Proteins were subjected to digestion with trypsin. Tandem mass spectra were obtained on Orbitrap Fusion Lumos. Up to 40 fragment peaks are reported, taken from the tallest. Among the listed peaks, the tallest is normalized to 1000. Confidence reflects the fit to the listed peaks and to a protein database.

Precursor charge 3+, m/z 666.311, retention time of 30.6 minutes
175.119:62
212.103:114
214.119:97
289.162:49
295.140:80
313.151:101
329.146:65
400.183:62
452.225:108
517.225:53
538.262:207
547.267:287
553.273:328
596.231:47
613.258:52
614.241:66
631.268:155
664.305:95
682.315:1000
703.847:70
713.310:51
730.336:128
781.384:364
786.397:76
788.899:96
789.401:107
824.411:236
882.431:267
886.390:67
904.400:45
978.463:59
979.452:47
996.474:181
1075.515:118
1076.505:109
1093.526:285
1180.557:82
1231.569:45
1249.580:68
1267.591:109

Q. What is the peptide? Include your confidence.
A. VNDSTNVSSPNTVETYNR - confident

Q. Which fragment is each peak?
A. 682.32 y5; 781.38 y6; 553.27 y4; 547.27 y9^2+; 1093.53 y9; 882.43 y7; 538.26 y9-H2O^2+; 996.47 y8; 631.27 b6; 730.34 b7; 1075.52 y9-H2O; 212.10 int(PN); 1267.59 y11; 1076.51 y9-NH3; 452.23 y3; 313.15 int(PNT); 214.12 b2; 664.31 y5-H2O; 1180.56 y10; 295.14 int(PNT-H2O); 1249.58 y11-H2O; 886.39 b9-H2O; 614.24 b6-NH3; 329.15 b3; 175.12 y1; 400.18 int(SPNT); 978.46 y8-H2O; 517.23 b5; 613.26 b6-H2O; 713.31 b7-NH3; 289.16 y2; 979.45 y8-NH3; 904.40 b9

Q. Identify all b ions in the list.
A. b2, b3, b5, b6, b7 and b9.

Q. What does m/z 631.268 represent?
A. What appears at m/z 631.268 is b6, namely the first 6 residues (VNDSTN), charge 1+.

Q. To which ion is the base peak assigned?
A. The annotation at m/z 682.315 is y5, which stands for the last 5 residues (ETYNR), charge 1+.

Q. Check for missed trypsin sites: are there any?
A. None present.